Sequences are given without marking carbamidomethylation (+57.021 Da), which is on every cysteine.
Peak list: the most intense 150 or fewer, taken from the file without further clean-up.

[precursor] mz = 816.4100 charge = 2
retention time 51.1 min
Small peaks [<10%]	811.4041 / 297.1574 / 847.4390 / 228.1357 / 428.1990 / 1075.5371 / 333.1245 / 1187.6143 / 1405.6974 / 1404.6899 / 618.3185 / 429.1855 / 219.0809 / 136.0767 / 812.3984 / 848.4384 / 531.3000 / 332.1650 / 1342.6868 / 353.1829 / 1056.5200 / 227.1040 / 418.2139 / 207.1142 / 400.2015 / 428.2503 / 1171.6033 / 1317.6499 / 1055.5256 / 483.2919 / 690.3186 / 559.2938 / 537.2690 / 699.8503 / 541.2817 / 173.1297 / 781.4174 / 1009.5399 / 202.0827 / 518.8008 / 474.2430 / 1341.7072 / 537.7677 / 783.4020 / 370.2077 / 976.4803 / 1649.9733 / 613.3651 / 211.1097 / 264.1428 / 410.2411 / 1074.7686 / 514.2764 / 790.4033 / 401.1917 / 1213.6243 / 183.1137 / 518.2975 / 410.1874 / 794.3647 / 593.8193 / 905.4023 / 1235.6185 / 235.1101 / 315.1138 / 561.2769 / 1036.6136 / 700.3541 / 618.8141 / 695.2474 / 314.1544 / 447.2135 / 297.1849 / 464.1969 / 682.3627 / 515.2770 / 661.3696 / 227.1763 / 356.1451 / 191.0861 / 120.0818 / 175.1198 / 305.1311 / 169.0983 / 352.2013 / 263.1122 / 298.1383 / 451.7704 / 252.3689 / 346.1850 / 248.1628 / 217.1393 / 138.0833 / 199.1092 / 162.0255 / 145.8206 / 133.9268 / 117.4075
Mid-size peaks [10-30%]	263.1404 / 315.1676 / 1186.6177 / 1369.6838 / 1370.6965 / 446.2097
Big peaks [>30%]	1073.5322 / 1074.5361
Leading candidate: LNSMLPEGERLEPF
Posterior probability: 0.99
Other candidates: none
Monoisotopic mass: 1630.8025 Da; Precursor mass error: +1.8 ppm; Bond coverage: 8 of 13; Protein's organism: Homo sapiens; Order not fixed by the main ion series: L1-N2, G8-E9, R10-E12, P13-F14
Peak labels:
| m/z | ion |
|---|---|
| 263.1404 | y2 |
| 661.3696 | y5 |
| 847.4390 | y7 |
| 976.4803 | y8 |
| 1073.5322 | y9 |
| 537.2690 | y9++ |
| 1186.6177 | y10 |
| 1317.6499 | y11 |
| 1404.6899 | y12 |
| 228.1357 | b2 |
| 315.1676 | b3 |
| 446.2097 | b4 |
| 559.2938 | b5 |
| 1369.6838 | b12 |
| 1055.5256 | y9-H2O |
| 211.1097 | b2-NH3 |
| 297.1574 | b3-H2O |
| 298.1383 | b3-NH3 |
| 428.1990 | b4-H2O |
| 429.1855 | b4-NH3 |
| 541.2817 | b5-H2O |
| 418.2139 | a4 |
| 531.3000 | a5 |
| 191.0861 | internal-SM-CO |
| 199.1092 | internal-PE-CO |
| 202.0827 | internal-NS |
| 219.0809 | internal-SM |
| 227.1040 | internal-PE |
| 314.1544 | internal-SML-H2O |
| 315.1138 | internal-NSM-H2O |
| 332.1650 | internal-SML |
| 333.1245 | internal-NSM |
| 120.0818 | F immonium |
| 264.1428 | y2 M+1 |
| 447.2135 | b4 M+1 |
| 537.7677 | y9++ M+1 |
| 848.4384 | y7 M+1 |
| 1074.5361 | y9 M+1 |
| 1075.5371 | y9 M+2 |
| 1187.6143 | y10 M+1 |
| 1370.6965 | b12 M+1 |
| 1405.6974 | y12 M+1 |

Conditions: The sample comes from Homo sapiens. Fragmentation method: HCD.